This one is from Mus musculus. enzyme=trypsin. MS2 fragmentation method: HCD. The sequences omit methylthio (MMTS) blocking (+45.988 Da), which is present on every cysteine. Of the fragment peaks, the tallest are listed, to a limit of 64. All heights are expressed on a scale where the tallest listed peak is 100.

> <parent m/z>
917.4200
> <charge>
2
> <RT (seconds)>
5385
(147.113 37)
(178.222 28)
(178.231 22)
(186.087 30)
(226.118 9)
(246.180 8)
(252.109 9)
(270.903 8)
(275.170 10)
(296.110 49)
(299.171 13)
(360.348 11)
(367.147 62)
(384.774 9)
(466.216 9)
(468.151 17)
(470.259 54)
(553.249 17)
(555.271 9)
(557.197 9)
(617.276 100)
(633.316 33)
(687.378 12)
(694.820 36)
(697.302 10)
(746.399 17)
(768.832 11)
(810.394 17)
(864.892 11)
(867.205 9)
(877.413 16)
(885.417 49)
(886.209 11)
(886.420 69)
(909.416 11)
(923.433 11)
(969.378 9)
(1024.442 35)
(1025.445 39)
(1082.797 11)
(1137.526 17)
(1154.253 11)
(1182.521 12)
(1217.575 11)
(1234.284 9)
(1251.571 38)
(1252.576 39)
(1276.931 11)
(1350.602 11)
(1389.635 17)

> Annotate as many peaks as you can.
mz,ion
147.113,y1
296.110,y2
367.147,y3
466.216,y4
553.249,y5
1024.442,y10
1137.526,y11
1251.571,y12
694.820,y13²⁺
186.087,b2
299.171,b3
697.302,b6
810.394,b7
1182.521,b11
617.276,y12-H2O²⁺
746.399,b7-CH4SO
1350.602,b13-H2O
885.417,parent-CH4SO²⁺
252.109,int. HN
1025.445,y10 iso1
1252.576,y12 iso1

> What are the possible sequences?
ANLM(ox)HNLGGEEVSVACK
Certainty: confident
Next best: nothing close

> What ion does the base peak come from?
For m/z 617.276, the assignment is y12-H2O²⁺: the last 12 residues (NLGGEEVSVACK), charge 2+ after loss of water.